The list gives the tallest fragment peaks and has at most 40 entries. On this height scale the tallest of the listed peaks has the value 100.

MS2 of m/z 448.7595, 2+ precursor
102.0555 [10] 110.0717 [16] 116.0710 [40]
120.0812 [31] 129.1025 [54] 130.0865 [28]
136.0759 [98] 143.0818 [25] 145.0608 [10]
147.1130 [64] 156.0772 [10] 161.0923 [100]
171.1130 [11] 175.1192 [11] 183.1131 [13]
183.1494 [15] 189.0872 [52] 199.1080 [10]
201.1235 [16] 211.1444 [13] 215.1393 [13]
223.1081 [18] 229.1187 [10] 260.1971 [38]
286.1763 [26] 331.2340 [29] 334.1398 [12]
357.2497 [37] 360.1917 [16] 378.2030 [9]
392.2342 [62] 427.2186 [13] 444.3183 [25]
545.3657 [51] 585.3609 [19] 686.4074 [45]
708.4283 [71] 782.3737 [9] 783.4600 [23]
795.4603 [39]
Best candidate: TSYTLALK
Estimated probability: 99%
Formula: C41H69N9O13; Precursor error: +3.3 ppm; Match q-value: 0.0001; Protein: Fibronectin type III domain-containing protein-like (LOC116286544, A0A6P8GZP3); Position in protein: 918-925; Neutral mass: 895.504 Da; Peptide ends: one end was not made by the enzyme; Order taken from the database: none
Peak identities: {"147.1130": "y1+", "260.1971": "y2+", "331.2340": "y3+", "444.3183": "y4+", "545.3657": "y5+", "708.4283": "y6+", "795.4603": "y7+", "189.0872": "b2+", "129.1025": "y1-H2O+", "130.0865": "y1-NH3+", "334.1398": "b3-H2O+", "161.0923": "a2+", "215.1393": "internal TL", "286.1763": "internal TLA", "360.1917": "internal YTL-H2O", "378.2030": "internal YTL", "136.0759": "Imm-Y"}

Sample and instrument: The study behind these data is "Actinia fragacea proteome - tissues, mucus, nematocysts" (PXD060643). Source organism: Actinia fragacea. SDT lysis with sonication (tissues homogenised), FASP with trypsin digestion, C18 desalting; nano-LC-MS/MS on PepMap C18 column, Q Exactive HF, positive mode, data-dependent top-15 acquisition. Digested with trypsin. Spectra were acquired by HCD fragmentation; the instrument was Q Exactive HF.